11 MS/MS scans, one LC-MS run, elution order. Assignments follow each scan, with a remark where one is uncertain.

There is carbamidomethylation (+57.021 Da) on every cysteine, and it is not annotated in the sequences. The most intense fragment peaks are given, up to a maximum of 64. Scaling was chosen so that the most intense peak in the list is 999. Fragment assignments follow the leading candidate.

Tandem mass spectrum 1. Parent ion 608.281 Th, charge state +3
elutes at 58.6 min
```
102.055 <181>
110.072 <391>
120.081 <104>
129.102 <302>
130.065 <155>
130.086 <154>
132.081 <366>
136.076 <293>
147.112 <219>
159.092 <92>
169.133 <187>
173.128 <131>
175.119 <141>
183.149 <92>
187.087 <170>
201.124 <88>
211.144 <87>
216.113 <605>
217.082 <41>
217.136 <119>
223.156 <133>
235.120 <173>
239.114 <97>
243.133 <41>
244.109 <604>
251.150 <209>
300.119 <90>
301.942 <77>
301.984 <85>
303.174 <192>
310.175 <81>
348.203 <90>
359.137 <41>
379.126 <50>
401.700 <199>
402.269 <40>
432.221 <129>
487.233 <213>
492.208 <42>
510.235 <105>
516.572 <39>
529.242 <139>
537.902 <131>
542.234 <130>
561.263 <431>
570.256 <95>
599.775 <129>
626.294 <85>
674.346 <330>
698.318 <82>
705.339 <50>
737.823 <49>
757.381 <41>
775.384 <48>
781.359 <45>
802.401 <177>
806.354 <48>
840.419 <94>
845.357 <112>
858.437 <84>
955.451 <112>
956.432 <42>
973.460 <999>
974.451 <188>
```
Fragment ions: 147.112 is y1 +K | 310.175 is y2 +Y | 698.318 is y5 +MEQ | 845.357 is y6 +M(ox) | 542.234 is y8++ +TH | 737.823 is y11++ +LYD | 806.354 is y12++ +H | 537.902 is y12+++ | 570.256 is y13+++ +P | 211.144 is b2 +LP | 348.203 is b3 +H | 840.419 is b7 | 129.102 is y1-H2O | 130.086 is y1-NH3 | 781.359 is y6-CH4SO | 510.235 is y8-CH4SO++ | 183.149 is a2 | 102.055 is immonium E | 110.072 is immonium H | 136.076 is immonium Y
Rank 1: LPHLYDTHM(ox)MEQYK via the M+1 peak
Confidence: fairly high, 85%
Alternative assignments: something unlisted (very low, 15%)

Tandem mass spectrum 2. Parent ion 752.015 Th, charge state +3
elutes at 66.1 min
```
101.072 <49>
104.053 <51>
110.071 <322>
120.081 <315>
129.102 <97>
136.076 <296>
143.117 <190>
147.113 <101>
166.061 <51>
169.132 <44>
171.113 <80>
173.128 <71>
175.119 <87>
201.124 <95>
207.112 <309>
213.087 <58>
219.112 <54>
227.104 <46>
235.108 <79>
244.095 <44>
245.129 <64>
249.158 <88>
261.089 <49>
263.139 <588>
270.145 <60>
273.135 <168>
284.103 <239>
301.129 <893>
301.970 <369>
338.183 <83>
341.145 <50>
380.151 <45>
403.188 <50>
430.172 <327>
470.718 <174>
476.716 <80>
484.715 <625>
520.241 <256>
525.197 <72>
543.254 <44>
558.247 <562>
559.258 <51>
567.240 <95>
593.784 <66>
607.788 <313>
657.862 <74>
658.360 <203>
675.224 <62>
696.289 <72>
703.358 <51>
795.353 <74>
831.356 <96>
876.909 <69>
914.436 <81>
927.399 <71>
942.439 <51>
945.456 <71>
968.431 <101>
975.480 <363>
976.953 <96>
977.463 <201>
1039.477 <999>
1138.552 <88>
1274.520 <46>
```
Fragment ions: 147.113 is y1 +K | 567.240 is y5 | 696.289 is y6 +E | 795.353 is y7 +V | 942.439 is y8 +F | 1039.477 is y9 +P | 520.241 is y9++ | 1138.552 is y10 +V | 976.953 is y18++ | 301.129 is b2 +YH | 430.172 is b3 +E | 543.254 is b4 +I | 831.356 is b8 | 968.431 is b9 +H | 484.715 is b9++ | 558.247 is b10++ +F | 607.788 is b11++ +V | 129.102 is y1-H2O | 975.480 is y9-CH4SO | 273.135 is a2 | 173.128 is IS-CO internal | 201.124 is IS internal | 245.129 is PF internal | 104.053 is immonium M | 110.071 is immonium H | 120.081 is immonium F | 136.076 is immonium Y | 977.463 is y18++ isotope
Rank 1: YHEISGSGHFVPFVEGM(ox)TDK via the M+1 peak
Confidence: high, 99%
Alternative assignments: -

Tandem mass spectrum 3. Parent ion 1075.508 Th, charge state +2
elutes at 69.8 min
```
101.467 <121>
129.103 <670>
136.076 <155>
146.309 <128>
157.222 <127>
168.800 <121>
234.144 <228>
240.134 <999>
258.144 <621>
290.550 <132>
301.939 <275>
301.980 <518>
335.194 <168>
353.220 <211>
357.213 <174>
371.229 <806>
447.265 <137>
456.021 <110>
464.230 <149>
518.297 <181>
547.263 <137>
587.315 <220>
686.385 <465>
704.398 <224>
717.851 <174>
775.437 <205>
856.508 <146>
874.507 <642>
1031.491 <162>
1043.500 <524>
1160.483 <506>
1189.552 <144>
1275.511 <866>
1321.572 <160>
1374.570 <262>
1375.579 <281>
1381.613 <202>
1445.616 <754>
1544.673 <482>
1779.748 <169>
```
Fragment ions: 234.144 is y2 +SK | 335.194 is y3 +T | 464.230 is y4 +E | 1160.483 is y9 | 1275.511 is y10 +D | 1374.570 is y11 +V | 1445.616 is y12 +A | 1544.673 is y13 +V | 258.144 is b2 +EK | 371.229 is b3 +L | 704.398 is b6 +SFV | 775.437 is b7 +A | 874.507 is b8 +V | 129.103 is y1-H2O | 1381.613 is y12-CH4SO | 240.134 is b2-H2O | 353.220 is b3-H2O | 587.315 is b5-H2O | 686.385 is b6-H2O | 856.508 is b8-H2O | 136.076 is immonium Y | 1375.579 is y11 isotope
Rank 1: EKLSFVAVDYEQEM(ox)ETSK via the M+1 peak
Confidence: high, 99%
Alternative assignments: -

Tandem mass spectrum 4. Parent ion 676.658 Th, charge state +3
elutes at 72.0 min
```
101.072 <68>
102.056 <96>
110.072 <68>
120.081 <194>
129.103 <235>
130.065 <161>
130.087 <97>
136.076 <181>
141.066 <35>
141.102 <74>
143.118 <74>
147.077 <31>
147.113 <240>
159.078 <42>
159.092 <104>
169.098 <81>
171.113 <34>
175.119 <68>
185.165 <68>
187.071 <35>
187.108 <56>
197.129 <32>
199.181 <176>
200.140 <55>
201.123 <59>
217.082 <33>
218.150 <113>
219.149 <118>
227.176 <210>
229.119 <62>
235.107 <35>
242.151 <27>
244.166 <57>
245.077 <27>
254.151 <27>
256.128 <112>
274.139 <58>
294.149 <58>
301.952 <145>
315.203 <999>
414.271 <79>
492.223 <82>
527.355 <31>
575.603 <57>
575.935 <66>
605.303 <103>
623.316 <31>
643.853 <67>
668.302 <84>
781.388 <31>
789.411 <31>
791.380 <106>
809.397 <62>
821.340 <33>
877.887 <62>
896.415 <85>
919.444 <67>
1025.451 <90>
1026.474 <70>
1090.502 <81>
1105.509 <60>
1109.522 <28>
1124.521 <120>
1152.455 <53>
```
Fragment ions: 147.113 is y1 +K | 218.150 is y2 +A | 315.203 is y3 +P | 414.271 is y4 +V | 527.355 is y5 +L | 789.411 is y7 +DM(ox) | 1090.502 is y10 +GDE | 187.071 is b2 +EG | 623.316 is b6 | 809.397 is b7 +W | 129.103 is y1-H2O | 130.087 is y1-NH3 | 200.140 is y2-H2O | 201.123 is y2-NH3 | 492.223 is b5-H2O | 605.303 is b6-H2O | 791.380 is b7-H2O | 919.444 is b8-H2O | 102.056 is a1 | 159.078 is a2 | 141.102 is PA-CO internal | 169.098 is PA internal | 187.108 is SV internal | 197.129 is VP internal | 217.082 is DE-CO internal | 245.077 is DE internal | 101.072 is immonium Q | 110.072 is immonium H | 159.092 is immonium W
Rank 1: EGSVHLWQGDEDM(ox)LVPAK via the M+1 peak
Confidence: high, 99%
Alternative assignments: -

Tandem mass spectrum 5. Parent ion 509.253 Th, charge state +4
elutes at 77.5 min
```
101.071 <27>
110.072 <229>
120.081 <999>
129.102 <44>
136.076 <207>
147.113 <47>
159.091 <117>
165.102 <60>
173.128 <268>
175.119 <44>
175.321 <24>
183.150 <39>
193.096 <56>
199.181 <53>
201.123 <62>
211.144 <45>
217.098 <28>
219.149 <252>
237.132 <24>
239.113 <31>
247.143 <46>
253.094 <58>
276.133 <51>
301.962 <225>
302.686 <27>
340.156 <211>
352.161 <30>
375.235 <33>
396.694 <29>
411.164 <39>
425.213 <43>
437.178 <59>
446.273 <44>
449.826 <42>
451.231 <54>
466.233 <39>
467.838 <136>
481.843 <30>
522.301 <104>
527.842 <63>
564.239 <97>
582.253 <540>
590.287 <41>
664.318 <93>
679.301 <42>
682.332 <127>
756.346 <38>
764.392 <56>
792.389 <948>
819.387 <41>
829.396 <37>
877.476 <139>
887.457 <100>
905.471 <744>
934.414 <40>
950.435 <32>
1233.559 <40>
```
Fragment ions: 175.119 is y1 +R | 375.235 is y3 +LS | 522.301 is y4 +F | 682.332 is y5 +C | 819.387 is y6 +H | 934.414 is y7 +D | 1233.559 is y9 +WI | 247.143 is b2 +VF | 829.396 is b13++ | 664.318 is y5-H2O | 219.149 is a2 | 425.213 is STHV internal | 101.071 is immonium Q | 110.072 is immonium H | 120.081 is immonium F | 159.091 is immonium W
Rank 1: VFQSTHVWIDHCFLSR via the M+2 peak
Confidence: high, 98%
Alternative assignments: -

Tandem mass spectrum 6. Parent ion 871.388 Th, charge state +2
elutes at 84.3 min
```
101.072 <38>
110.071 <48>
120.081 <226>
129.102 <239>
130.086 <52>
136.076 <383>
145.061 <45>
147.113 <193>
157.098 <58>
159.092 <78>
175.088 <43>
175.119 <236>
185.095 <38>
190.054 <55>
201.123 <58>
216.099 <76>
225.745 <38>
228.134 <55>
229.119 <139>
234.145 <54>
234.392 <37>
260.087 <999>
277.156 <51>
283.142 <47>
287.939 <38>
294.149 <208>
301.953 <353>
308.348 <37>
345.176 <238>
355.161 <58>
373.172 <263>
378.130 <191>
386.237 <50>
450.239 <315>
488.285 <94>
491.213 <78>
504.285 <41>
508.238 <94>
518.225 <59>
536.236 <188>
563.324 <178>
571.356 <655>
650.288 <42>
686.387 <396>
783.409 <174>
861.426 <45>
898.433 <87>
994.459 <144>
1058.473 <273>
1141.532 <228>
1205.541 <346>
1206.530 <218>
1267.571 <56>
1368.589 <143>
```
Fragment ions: 147.113 is y1 +K | 294.149 is y2 +M(ox) | 450.239 is y4 +GV | 563.324 is y5 +L | 783.409 is y7 +GY | 898.433 is y8 +D | 1058.473 is y9 +C | 1205.541 is y10 +F | 1368.589 is y11 +Y | 145.061 is b2 +SG | 260.087 is b3 +D | 373.172 is b4 +L | 536.236 is b5 +Y | 129.102 is y1-H2O | 130.086 is y1-NH3 | 386.237 is y4-CH4SO | 1141.532 is y10-CH4SO | 355.161 is b4-H2O | 518.225 is b5-H2O | 345.176 is a4 | 508.238 is a5 | 157.098 is GV internal | 201.123 is DL-CO internal | 229.119 is DL internal | 277.156 is LY internal | 120.081 is immonium F | 136.076 is immonium Y
Rank 1: SGDLYFCDGYLGVM(ox)K via the M+1 peak
Confidence: high, 99%
Alternative assignments: -

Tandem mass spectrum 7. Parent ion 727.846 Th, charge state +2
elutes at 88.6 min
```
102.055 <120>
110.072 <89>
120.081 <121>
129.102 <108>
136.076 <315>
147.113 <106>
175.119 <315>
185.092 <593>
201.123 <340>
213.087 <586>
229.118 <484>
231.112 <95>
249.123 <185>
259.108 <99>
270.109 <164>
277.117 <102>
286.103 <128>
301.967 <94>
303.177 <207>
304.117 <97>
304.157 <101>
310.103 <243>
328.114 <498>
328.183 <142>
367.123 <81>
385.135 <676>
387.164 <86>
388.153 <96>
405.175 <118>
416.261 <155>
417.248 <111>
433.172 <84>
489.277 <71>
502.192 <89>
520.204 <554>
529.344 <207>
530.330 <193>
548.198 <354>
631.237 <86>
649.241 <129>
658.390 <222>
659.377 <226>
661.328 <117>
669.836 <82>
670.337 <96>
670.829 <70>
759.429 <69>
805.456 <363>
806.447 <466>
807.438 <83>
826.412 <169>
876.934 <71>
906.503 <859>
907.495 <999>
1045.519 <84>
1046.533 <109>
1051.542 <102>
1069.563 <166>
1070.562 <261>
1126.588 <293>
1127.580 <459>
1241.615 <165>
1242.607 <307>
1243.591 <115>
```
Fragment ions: 175.119 is y1 +R | 303.177 is y2 +Q | 416.261 is y3 +I | 529.344 is y4 +L | 658.390 is y5 +E | 805.456 is y6 +F | 906.503 is y7 +T | 1069.563 is y8 +Y | 1126.588 is y9 +G | 1241.615 is y10 +D | 669.836 is y11++ +P | 213.087 is b2 +DP | 328.114 is b3 +D | 385.135 is b4 +G | 548.198 is b5 +Y | 649.241 is b6 +T | 661.328 is y11-NH3++ | 310.103 is b3-H2O | 367.123 is b4-H2O | 631.237 is b6-H2O | 185.092 is a2 | 520.204 is a5 | 231.112 is TF-H2O internal | 249.123 is TF internal | 259.108 is FE-H2O internal | 270.109 is PDG internal | 277.117 is FE internal | 433.172 is PDGY internal | 102.055 is immonium E | 120.081 is immonium F | 136.076 is immonium Y | 670.337 is y11++ isotope | 1070.562 is y8 isotope
Rank 1: DPDGYTFELIQR via the M+1 peak
Confidence: low, 55%
Alternative assignments: DPDGYTFELIQ(deam)R (very low, 25%); something unlisted (very low, 20%)
Either deamidation, or the instrument picked a heavier isotope.

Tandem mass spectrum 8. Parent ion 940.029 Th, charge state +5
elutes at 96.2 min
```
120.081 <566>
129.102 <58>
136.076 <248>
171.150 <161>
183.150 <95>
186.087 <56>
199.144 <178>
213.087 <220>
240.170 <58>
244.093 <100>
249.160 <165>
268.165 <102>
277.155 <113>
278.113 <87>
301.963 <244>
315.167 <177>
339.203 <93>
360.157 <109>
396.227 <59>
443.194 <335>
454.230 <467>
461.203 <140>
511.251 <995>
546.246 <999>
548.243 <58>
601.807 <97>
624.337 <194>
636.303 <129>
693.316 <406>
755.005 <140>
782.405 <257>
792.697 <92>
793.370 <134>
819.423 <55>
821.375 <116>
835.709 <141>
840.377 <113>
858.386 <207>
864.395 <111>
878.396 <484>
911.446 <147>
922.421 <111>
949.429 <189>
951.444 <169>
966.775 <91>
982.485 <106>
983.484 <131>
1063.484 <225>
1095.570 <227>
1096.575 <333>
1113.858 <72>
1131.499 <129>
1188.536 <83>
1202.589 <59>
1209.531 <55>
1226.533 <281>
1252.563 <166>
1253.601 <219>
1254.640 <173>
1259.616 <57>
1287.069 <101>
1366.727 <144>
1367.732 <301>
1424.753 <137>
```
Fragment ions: 546.246 is y4 | 693.316 is y5 +F | 821.375 is y6 +Q | 878.396 is y7 +G | 949.429 is y8 +A | 1063.484 is y9 +N | 1226.533 is y10 +Y | 1131.499 is b18++ | 1252.563 is b20++ +LE | 864.395 is b21+++ +S | 1287.069 is b21-H2O++ | 360.157 is PDF internal | 461.203 is TPDF internal | 120.081 is immonium F | 136.076 is immonium Y
Rank 1: AYHSLFMHNM(ox)CIRPTQEELESFGTPDFTIYNAGQFPCNR via the M+1 peak
Confidence: low, 50%
Alternative assignments: AYHSLFM(ox)HNMCIRPTQEELESFGTPDFTIYNAGQFPCNR via the M+1 peak (low, 40%)
Positional isomers that this scan does not fully resolve.

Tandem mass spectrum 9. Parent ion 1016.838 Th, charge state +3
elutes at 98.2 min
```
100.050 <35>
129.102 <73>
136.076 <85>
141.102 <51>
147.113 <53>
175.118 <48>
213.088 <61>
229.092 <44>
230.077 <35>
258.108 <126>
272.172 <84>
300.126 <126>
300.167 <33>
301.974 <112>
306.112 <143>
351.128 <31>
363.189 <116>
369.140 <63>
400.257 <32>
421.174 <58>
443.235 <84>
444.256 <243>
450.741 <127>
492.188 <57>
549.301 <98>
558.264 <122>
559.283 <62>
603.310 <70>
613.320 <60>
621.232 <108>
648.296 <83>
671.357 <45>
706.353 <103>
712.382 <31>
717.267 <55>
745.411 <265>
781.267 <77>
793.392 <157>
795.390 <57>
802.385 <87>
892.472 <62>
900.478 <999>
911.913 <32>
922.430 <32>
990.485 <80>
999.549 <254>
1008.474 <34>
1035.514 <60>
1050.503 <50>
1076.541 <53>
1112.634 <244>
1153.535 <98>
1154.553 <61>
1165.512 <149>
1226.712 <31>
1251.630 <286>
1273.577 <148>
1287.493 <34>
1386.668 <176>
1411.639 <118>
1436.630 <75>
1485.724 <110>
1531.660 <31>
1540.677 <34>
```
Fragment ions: 175.118 is y1 +R | 603.310 is y5 | 900.478 is y8 +PSI | 450.741 is y8++ | 999.549 is y9 +V | 1112.634 is y10 +L | 793.392 is b6 | 922.430 is b7 +E | 1050.503 is b8 +Q | 1165.512 is b9 +D | 1436.630 is b12 +PSS | 990.485 is y19-H2O++ | 421.174 is YEQ internal | 613.320 is PDSSLL internal | 136.076 is immonium Y
Rank 1: KVELCYEQDPSSPDSSLLVPSILEEGR via the M+1 peak
Confidence: fairly high, 90%
Alternative assignments: -

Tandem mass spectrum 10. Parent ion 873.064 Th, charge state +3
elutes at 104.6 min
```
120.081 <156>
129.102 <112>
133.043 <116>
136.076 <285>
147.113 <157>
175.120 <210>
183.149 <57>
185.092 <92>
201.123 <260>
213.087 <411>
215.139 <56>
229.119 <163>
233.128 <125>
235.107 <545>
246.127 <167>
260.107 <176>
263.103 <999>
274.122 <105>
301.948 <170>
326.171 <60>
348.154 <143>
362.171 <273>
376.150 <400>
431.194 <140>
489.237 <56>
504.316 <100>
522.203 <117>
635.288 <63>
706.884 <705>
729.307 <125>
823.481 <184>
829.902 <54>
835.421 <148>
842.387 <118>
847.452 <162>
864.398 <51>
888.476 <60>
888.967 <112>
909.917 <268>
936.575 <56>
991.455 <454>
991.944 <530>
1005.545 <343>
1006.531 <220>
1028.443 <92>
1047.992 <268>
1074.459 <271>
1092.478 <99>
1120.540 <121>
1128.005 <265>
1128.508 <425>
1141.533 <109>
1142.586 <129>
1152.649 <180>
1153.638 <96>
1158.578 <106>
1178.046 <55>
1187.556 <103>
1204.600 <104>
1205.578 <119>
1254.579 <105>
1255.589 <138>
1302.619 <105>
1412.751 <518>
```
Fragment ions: 175.120 is y1 +R | 1005.545 is y9 | 1142.586 is y10 +H | 1302.619 is y11 +C | 829.902 is y14++ +NEL | 909.917 is y15++ +C | 991.455 is y16++ +Y | 1047.992 is y17++ +L | 1128.005 is y18++ +C | 263.103 is b2 +DF | 362.171 is b3 +V | 522.203 is b4 +C | 635.288 is b5 +L | 235.107 is a2 | 120.081 is immonium F | 133.043 is immonium C(cam) | 136.076 is immonium Y | 1128.508 is y18++ isotope
Rank 1: DFVCLYCNELCHPFSSLEAVR via the M+1 peak
Confidence: high, 99%
Alternative assignments: -

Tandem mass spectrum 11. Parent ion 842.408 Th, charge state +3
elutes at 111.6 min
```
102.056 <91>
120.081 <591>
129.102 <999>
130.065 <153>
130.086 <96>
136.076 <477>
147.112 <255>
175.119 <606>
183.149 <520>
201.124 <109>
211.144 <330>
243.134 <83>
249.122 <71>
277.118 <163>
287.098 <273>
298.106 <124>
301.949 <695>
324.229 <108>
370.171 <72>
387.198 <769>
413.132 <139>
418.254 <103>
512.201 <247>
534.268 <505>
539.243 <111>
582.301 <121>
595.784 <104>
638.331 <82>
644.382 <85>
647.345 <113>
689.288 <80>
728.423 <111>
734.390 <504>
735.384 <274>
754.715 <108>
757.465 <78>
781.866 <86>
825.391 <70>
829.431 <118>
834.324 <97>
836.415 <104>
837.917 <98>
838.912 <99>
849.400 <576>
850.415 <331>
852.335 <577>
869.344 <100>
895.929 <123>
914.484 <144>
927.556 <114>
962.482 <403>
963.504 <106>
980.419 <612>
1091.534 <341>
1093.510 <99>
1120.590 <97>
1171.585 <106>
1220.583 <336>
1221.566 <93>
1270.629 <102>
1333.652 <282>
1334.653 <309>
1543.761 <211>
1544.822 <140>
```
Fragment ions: 175.119 is y1 +R | 387.198 is y3 +PD | 534.268 is y4 +F | 647.345 is y5 +L | 734.390 is y6 +S | 849.400 is y7 +D | 962.482 is y8 +L | 1091.534 is y9 +E | 1220.583 is y10 +E | 1333.652 is y11 +L | 852.335 is b6 | 980.419 is b7 +K | 539.243 is b8++ +P | 595.784 is b9++ +I | 837.917 is b13++ | 370.171 is y3-NH3 | 512.201 is b4-NH3 | 834.324 is b6-H2O | 102.056 is a1 | 183.149 is PI-CO internal | 201.124 is SL internal | 211.144 is PI internal | 243.134 is LE internal | 324.229 is PIL internal | 120.081 is immonium F | 136.076 is immonium Y | 1334.653 is y11 isotope
Rank 1: ERDQCYKPILEELDSLFPDR via the M+2 peak
Confidence: high, 99%
Alternative assignments: -

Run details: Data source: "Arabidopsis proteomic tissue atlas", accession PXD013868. The sample was prepared from Arabidopsis thaliana. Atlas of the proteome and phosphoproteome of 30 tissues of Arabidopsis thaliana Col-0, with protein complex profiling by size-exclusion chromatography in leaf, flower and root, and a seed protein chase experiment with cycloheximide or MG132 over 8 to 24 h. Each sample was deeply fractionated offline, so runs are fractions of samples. Sample conditions: strain: Columbia-0; genotype: wild type. Digestion of the proteins employed trypsin. Peptides were fragmented with HCD and the spectra were recorded on Q Exactive HF.